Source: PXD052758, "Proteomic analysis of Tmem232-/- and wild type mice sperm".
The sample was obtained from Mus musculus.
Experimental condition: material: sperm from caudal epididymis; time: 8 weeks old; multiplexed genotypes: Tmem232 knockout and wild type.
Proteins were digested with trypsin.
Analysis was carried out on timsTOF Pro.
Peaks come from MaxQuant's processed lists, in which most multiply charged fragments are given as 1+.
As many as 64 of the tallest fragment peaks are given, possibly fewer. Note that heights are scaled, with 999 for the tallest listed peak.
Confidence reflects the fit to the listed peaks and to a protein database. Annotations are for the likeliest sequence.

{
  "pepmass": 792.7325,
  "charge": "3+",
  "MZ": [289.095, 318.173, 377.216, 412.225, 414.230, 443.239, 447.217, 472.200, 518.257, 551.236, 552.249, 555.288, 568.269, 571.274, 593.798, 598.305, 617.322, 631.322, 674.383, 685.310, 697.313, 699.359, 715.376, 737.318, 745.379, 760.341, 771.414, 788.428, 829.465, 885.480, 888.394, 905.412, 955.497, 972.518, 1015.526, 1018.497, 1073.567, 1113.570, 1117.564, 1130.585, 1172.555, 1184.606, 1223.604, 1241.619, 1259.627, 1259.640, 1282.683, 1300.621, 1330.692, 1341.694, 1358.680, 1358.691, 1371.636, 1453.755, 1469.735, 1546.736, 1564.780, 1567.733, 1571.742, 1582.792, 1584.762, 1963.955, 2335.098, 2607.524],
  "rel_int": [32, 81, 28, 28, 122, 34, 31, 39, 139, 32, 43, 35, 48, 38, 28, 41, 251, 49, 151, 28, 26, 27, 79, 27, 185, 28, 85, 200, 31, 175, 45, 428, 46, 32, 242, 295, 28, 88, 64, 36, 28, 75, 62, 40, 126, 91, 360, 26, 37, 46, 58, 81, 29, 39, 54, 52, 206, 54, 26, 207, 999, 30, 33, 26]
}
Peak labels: 318.173 = y3, 447.217 = y4, 518.257 = y5, 617.322 = y6, 745.379 = y7, 905.412 = y8, 1018.497 = y9, 1117.564 = y10, 377.216 = b3, 674.383 = b6, 788.428 = b7, 885.480 = b8, 443.239 = b8^2, 972.518 = b9, 1073.567 = b10, 1130.585 = b11, 1259.627 = b12, 1358.691 = b13, 888.394 = y8-NH3, 1571.742 = y15-NH3, 771.414 = b7-NH3, 955.497 = b9-NH3, 1113.570 = b11-NH3, 1241.619 = b12-H2O, 1453.755 = b14-H2O, 1330.692 = a13, 289.095 = int(C(cam)Q), 472.200 = int(PSTGE), 571.274 = int(PSTGEV)
Top hit: KTFPTVNPSTGEVIC(cam)QVAEGNK - 0.99
Calculated monoisotopic mass: 2375.1791 Da
Precursor mass error: -1.4 ppm
Share of listed intensity explained: 46%
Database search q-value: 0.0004
Protein match: Aldehyde dehydrogenase, mitochondrial (Aldh2, P47738)
Residues: 54-75
Taxon: Mus musculus
Stretches of unproven order: K1-F3, P4-V6, G20-K22